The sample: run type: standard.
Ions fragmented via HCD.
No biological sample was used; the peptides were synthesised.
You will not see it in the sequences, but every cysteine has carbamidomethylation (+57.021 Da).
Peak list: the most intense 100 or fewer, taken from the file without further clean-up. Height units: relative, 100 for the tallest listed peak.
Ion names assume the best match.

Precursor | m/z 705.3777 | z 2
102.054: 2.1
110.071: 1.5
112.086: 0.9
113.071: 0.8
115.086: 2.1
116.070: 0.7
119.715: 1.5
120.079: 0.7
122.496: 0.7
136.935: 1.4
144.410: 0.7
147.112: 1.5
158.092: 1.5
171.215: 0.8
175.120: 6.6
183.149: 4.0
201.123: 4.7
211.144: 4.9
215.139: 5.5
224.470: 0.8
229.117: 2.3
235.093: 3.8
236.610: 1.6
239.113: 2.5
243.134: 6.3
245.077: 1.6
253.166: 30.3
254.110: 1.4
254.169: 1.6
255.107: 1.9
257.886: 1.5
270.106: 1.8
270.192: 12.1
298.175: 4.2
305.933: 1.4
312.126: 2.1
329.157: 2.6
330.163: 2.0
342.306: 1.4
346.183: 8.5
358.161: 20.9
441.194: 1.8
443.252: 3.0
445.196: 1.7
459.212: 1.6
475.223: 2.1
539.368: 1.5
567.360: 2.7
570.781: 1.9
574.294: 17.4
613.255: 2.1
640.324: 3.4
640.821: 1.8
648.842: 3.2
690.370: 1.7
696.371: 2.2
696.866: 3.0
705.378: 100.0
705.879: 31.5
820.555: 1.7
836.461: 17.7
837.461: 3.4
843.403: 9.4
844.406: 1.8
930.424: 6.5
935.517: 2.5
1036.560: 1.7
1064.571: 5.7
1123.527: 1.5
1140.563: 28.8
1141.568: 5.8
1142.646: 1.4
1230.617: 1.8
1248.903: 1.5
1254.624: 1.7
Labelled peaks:
  705.378 parent++
  705.879 parent++ M+1
  253.166 b2-NH3+
  1140.563 y11+
  836.461 b8+
  574.294 y5+
  270.192 b2+
  843.403 y8+
  346.183 y3+
  175.120 y1+
  930.424 y9+
  1141.568 y11+ M+1
  1064.571 b10+
  211.144 int PL
  201.123 int LS
  298.175 int PLS
  183.149 int PL-CO
  640.324 y12-NH3++
  837.461 b8+ M+1
  648.842 y12++
  696.866 parent-NH3++
  567.360 b5+
  329.157 y3-NH3+
  229.117 int VE
  696.371 parent-H2O++
  475.223 y4+
  102.054 imm(E)
  570.781 y11++
  640.821 y12-NH3++ M+1
  844.406 y8+ M+1
  270.106 int PGD
  254.169 b2-NH3+ M+1
  1123.527 y11-NH3+
  158.092 y1-NH3+
  539.368 a5+
  112.086 imm(R-NH3)
Rank 1: LRPLSPGDVEGNR
Confidence in the match: confident, 99%
Runners-up: none found
PTMs: none
Monoisotopic mass: 1408.7423 Da
Cleavages seen: 8 of 12
Neutral mass: 1408.741 Da
Residues the ladder does not order: P3-L4, P6-D8, G11-N12